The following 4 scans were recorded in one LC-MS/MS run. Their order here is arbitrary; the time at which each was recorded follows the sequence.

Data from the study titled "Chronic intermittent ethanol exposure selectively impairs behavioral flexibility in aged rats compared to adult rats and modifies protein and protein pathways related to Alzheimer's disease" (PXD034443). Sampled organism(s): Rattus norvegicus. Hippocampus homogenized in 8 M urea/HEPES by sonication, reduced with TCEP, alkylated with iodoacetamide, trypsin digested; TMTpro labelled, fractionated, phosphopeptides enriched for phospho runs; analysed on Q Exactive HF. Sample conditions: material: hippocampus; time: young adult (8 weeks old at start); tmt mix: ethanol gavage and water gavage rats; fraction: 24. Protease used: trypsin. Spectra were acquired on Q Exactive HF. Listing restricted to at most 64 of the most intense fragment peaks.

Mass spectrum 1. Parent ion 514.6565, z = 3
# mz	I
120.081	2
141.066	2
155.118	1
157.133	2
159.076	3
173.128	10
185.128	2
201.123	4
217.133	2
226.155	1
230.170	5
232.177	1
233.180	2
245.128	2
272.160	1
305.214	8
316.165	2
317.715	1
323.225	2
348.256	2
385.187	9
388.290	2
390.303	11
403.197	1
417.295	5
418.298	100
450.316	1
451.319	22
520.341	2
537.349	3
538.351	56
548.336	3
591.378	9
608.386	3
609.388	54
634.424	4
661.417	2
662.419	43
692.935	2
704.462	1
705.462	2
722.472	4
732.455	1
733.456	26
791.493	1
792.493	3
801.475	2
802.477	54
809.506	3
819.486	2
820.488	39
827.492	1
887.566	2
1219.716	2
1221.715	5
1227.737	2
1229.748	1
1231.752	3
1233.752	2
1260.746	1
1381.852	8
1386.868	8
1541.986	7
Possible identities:
1. (+304.21)-IPFASIASK(+304.21) [99%]
Explained peaks:
Imm-F	120.081
internal AS-H2O	141.066
internal IA-CO	157.133
internal AS	159.076
internal SI-CO	173.128
internal IA	185.128
internal SI	201.123
internal PF-CO	217.133
internal PF	245.128
internal ASI	272.160
whole tag	305.214
internal PFA	316.165
a(1)	390.303
internal PFAS	403.197
b(1)	418.298
y(1)	451.319
y(2)-H2O	520.341
y(2)	538.351
y(3)-H2O	591.378
y(3)	609.388
a(3)	634.424
b(3)	662.419
y(4)-H2O	704.462
a(4)	705.462
y(4)	722.472
b(4)	733.456
y(5)-H2O	791.493
a(5)	792.493
b(5)-H2O	802.477
y(5)	809.506
b(5)	820.488
Recorded at 79.0 min

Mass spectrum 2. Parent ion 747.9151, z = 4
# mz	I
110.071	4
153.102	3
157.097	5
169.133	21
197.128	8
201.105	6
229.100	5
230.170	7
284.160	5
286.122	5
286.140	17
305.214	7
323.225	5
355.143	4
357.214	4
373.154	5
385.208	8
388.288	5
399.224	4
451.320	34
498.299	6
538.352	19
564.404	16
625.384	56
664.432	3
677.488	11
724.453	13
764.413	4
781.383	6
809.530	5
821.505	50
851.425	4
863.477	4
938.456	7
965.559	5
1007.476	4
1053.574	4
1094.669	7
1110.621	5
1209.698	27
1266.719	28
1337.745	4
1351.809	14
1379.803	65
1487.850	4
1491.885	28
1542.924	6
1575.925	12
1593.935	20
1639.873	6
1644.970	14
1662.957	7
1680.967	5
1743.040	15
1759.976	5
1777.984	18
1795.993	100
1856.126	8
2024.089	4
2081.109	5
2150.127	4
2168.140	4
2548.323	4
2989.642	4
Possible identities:
1. (+304.21)-EK(+304.21)EVDGLLTSDPMGSPVSSK(+304.21) [99%]
Explained peaks:
internal PV-CO	169.133
internal PV	197.128
internal PM-CO	201.105
internal PM	229.100
internal SPV	284.160
internal PMG	286.122
internal DGL	286.140
whole tag	305.214
internal PMGS	373.154
internal VDGL	385.208
internal DGLL	399.224
y(1)	451.320
y(2)	538.352
y(3)	625.384
y(4)	724.453
y(5)	821.505
y(7)	965.559
b(4)	1094.669
b(5)	1209.698
b(6)	1266.719
a(7)	1351.809
b(7)	1379.803
b(9)-H2O	1575.925
b(9)	1593.935
b(10)-H2O	1662.957
b(10)	1680.967
b(11)-H2O	1777.984
b(11)	1795.993
b(13)	2024.089
b(14)	2081.109
b(15)-H2O	2150.127
b(15)	2168.140
Recorded at 71.7 min

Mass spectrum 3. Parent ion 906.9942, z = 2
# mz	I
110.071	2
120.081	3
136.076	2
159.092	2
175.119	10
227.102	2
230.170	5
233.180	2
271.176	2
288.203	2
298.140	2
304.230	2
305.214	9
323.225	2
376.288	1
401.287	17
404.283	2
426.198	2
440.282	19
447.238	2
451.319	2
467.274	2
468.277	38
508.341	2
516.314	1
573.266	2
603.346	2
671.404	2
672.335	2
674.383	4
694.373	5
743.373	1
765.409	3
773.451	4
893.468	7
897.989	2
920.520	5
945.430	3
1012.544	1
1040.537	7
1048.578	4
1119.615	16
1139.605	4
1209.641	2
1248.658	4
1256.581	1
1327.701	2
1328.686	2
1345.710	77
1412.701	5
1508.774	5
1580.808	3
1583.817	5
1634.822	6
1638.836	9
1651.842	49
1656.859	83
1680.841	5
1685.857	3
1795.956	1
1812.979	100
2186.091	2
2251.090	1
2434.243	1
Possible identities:
1. (+304.21)-YPEAQFVASDILR [99%]
Explained peaks:
Imm-F	120.081
Imm-Y	136.076
y(1)	175.119
internal PE	227.102
y(2)-NH3	271.176
y(2)	288.203
internal PEA	298.140
whole tag	305.214
y(3)	401.287
internal PEAQ	426.198
a(1)	440.282
b(1)	468.277
y(4)	516.314
internal PEAQF	573.266
y(5)	603.346
internal PEAQFV	672.335
y(6)	674.383
b(3)	694.373
b(4)	765.409
y(7)	773.451
b(5)	893.468
parent-H2O^2	897.989
y(8)	920.520
a(6)	1012.544
b(6)	1040.537
y(9)	1048.578
y(10)	1119.615
b(7)	1139.605
y(11)	1248.658
y(12)-H2O	1327.701
y(12)-NH3	1328.686
y(12)	1345.710
b(10)	1412.701
parent	1812.979
Recorded at 83.1 min

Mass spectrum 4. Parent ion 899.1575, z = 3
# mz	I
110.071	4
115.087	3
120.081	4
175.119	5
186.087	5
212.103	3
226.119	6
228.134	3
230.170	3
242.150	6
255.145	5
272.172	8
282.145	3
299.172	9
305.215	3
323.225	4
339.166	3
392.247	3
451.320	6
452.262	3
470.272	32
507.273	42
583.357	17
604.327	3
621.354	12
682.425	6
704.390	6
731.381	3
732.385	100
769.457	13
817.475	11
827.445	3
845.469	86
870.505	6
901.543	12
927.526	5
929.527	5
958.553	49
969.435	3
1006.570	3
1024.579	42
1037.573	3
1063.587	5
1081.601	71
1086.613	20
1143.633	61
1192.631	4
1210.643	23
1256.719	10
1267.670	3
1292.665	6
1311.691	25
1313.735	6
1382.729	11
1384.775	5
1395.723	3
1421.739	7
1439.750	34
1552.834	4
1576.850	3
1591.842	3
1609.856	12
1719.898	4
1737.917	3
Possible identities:
1. (+304.21)-SDPQILQGLGATEGPGTSVLPTPR [99%]
Explained peaks:
y(1)	175.119
internal QG	186.087
internal GPG	212.103
internal PQ	226.119
internal GLG	228.134
internal QI	242.150
y(2)-NH3	255.145
y(2)	272.172
internal LQG	299.172
whole tag	305.215
b(1)	392.247
y(4)-H2O	452.262
y(4)	470.272
b(2)	507.273
y(5)	583.357
b(3)	604.327
y(6)	682.425
a(4)	704.390
b(4)	732.385
y(7)	769.457
a(5)	817.475
b(5)	845.469
y(8)	870.505
y(9)	927.526
b(6)	958.553
y(10)-H2O	1006.570
y(10)	1024.579
y(21)-H2O^2	1037.573
y(11)-H2O	1063.587
y(11)	1081.601
b(7)	1086.613
b(8)	1143.633
y(12)-H2O	1192.631
y(12)	1210.643
b(9)	1256.719
y(13)	1311.691
b(10)	1313.735
y(14)	1382.729
b(11)	1384.775
y(15)-H2O	1421.739
y(15)	1439.750
y(16)	1552.834
y(17)-H2O	1591.842
y(17)	1609.856
y(18)-H2O	1719.898
y(18)	1737.917
Recorded at 85.2 min